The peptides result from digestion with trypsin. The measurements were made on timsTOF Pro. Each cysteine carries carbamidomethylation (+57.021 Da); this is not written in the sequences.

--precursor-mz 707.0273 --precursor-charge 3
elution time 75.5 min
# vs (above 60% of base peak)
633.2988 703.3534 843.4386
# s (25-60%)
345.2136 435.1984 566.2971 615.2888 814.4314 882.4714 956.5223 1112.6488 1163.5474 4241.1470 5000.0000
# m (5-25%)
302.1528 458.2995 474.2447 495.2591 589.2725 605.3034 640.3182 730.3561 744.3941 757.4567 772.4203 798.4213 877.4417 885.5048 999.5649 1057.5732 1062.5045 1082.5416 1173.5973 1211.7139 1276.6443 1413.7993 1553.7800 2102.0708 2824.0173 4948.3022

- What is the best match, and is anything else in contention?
  RYDPTPLLTDMIHAAGYGK - 99%

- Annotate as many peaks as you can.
  y5 495.2591; y6 566.2971; y7 703.3534; y9^2+ 474.2447; y10 1062.5045; y11 1163.5474; y12 1276.6443; b3 435.1984; b5 633.2988; b6 730.3561; b7 843.4386; b8 956.5223; b9 1057.5732; b13 1553.7800; b5-18 615.2888; a5 605.3034